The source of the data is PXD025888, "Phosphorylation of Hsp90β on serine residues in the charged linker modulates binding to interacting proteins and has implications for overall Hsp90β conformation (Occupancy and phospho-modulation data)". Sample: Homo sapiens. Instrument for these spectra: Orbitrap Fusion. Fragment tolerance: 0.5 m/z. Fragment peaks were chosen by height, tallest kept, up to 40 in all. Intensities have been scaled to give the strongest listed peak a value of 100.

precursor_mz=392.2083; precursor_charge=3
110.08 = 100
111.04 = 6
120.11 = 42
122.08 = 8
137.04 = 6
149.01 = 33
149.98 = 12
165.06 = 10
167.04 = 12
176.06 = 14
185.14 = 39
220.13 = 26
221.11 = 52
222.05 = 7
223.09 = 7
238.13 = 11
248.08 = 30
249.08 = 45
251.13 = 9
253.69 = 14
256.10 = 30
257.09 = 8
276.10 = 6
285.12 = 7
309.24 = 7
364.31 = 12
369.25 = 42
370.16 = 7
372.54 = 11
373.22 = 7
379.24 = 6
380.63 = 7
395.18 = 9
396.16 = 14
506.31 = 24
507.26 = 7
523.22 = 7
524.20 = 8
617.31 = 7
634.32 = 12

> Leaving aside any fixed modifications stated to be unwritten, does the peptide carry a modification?
Yes. Reportable: a heavy SILAC label on R9.

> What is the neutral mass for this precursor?
1173.603 Da, calculated as (m/z − 1.00728) × 3.

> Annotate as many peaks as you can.
110.08 = immonium H | 249.08 = b2-NH3+ | 120.11 = immonium F | 369.25 = y3+ | 185.14 = y1+ | 248.08 = b2-H2O+ | 256.10 = y2+ | 506.31 = y4+ | 396.16 = b3-NH3+ | 253.69 = y4++ | 634.32 = y5+ | 167.04 = y1-H2O+ | 238.13 = a2+ or y2-H2O+ | 617.31 = y5-NH3+ | 523.22 = b4-H2O+ | 507.26 = y4+ M+1 | 370.16 = y3+ M+1

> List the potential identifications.
QHFQQHLAR(+10.01)
ID confidence: very strong

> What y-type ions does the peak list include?
y1, y2, y3, y4 and y5.